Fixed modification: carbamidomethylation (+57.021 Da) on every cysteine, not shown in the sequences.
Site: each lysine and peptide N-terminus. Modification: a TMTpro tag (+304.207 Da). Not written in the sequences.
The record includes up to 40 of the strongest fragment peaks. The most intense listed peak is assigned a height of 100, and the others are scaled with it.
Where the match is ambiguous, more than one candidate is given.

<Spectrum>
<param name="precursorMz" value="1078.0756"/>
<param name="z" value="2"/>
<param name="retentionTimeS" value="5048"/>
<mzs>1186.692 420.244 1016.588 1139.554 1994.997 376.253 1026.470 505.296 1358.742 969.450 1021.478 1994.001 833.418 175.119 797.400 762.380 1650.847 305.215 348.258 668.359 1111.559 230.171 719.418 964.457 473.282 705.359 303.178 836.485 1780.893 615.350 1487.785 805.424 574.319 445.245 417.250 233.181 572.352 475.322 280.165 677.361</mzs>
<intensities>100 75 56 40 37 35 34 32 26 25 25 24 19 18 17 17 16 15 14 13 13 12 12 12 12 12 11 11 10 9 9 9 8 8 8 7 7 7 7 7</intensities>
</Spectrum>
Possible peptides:
1. AEYEGDGIPTVFVAVAGR (confidence 0.99)
Intensity explained: 64%
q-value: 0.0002
Protein match: Bifunctional phosphoribosylaminoimidazole carboxylase/phosphoribosylaminoimidazole succinocarboxamide synthetase (PAICS, P22234)
Residues: 314-331
Organism: Homo sapiens
Measured neutral mass: 2154.137 Da
Order not fixed by the main ion series: G5-D6, P9-V11, A14-V15, A16-G17
Assignments: 175.12 [y1+] | 303.18 [y3+] | 473.28 [y5+] | 572.35 [y6+] | 719.42 [y7+] | 1016.59 [y10+] | 1186.69 [y12+] | 1358.74 [y14+] | 1487.79 [y15+] | 1650.85 [y16+] | 376.25 [b1+] | 505.30 [b2+] | 668.36 [b3+] | 797.40 [b4+] | 969.45 [b6+] | 1026.47 [b7+] | 1139.55 [b8+] | 348.26 [a1+] | 1111.56 [a8+] | 417.25 [int VFVA] | 445.25 [int PTVF] | 615.35 [int PTVFVA] | 305.22 [intact tag]

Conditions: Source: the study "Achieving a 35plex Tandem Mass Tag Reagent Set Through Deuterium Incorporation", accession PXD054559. Sampled organism(s): Homo sapiens. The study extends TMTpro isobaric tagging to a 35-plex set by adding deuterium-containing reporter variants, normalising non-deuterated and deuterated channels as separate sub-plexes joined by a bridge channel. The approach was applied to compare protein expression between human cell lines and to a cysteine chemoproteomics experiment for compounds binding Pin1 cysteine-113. Digestion of the proteins employed trypsin. Acquired with HCD fragmentation.